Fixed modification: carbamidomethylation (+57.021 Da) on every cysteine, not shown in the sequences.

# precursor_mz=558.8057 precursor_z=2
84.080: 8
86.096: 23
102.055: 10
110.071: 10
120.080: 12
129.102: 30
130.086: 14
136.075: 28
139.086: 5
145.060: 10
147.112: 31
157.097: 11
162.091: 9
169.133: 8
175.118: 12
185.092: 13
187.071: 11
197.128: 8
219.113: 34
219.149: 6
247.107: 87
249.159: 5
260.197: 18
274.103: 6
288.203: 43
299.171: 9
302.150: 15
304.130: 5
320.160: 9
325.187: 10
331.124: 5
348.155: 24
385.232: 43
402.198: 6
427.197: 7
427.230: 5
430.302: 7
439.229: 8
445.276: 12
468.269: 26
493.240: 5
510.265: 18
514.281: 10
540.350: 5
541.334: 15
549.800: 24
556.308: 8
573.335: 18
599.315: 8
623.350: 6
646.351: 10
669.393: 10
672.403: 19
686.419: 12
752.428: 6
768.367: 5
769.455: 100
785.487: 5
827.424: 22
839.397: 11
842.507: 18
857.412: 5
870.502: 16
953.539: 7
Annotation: 147.112 -> y1 +K, 260.197 -> y2 +L, 445.276 -> y4 +NA, 573.335 -> y5 +Q, 672.403 -> y6 +V, 769.455 -> y7 +P, 385.232 -> y7^2+, 870.502 -> y8 +T, 247.107 -> b2 +(+26)-YG, 348.155 -> b3 +T, 857.412 -> b8, 129.102 -> y1-H2O, 130.086 -> y1-NH3, 556.308 -> y5-NH3, 752.428 -> y7-NH3, 427.197 -> b4-H2O, 768.367 -> b7-H2O, 839.397 -> b8-H2O, 162.091 -> a1, 219.113 -> a2, 320.160 -> a3, 549.800 -> p-H2O^2+, 169.133 -> PV-CO internal, 197.128 -> PV internal, 299.171 -> NAL internal, 325.187 -> PVQ internal, 427.230 -> QNAL internal, 439.229 -> PVQN internal, 510.265 -> PVQNA internal, 623.350 -> PVQNAL internal, 84.080 -> imm K-NH3, 86.096 -> imm L/I, 136.075 -> imm Y
Top hit: (+26)-YGTPVQNALK
Confidence: moderate
Precursor neutral mass: 1115.597 Da

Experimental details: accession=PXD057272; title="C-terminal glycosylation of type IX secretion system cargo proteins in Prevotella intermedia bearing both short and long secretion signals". Sample source (organism): Prevotella intermedia ATCC 25611 = DSM 20706. Conditions of this sample: strain: ATCC 25611; medium: brain-heart infusion and tryptic soy broth with hemin, vitamin K and cysteine; time: 24 h growth. Digestion protease: trypsin. Instrument for these spectra: Orbitrap Fusion Lumos.